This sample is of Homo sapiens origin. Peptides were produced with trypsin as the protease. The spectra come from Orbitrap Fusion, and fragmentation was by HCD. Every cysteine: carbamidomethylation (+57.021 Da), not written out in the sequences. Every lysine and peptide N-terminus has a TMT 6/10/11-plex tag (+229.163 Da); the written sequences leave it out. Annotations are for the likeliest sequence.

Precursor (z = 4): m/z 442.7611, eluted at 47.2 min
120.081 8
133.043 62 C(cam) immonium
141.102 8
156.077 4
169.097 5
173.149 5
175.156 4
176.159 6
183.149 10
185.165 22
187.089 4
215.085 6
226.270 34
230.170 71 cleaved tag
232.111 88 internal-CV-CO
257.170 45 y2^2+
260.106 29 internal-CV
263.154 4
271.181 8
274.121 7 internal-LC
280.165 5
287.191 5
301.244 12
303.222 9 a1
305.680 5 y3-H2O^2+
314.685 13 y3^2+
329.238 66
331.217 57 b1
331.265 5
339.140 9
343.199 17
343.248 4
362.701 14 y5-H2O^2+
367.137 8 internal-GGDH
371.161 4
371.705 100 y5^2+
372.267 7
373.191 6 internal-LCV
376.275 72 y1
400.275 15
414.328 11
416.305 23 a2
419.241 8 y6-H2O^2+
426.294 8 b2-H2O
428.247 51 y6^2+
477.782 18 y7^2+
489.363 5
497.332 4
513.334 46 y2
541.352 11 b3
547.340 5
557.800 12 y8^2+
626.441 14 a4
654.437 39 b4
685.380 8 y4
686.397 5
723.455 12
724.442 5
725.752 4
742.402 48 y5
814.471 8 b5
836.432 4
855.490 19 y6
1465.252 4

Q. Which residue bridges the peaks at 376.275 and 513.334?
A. Gap of 137.059 observed, consistent with residue mass 137.059 for histidine (H).

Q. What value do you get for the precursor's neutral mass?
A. 1767.015 Da, calculated as (m/z − 1.00728) × 4.

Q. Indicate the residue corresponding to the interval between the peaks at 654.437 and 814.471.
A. The residue matching the gap of 160.034 is cysteine (C) with carbamidomethylation, residue mass 160.031.

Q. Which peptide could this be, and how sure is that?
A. TLPLCVIGGDHK (99%)

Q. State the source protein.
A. Nucleoporin Nup37 (NUP37, Q8NFH4), residues 307 to 318.

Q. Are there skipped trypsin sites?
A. Count: 0.

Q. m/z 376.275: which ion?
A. The m/z 376.275 peak is y1, meaning the last residue (K), charge 1+.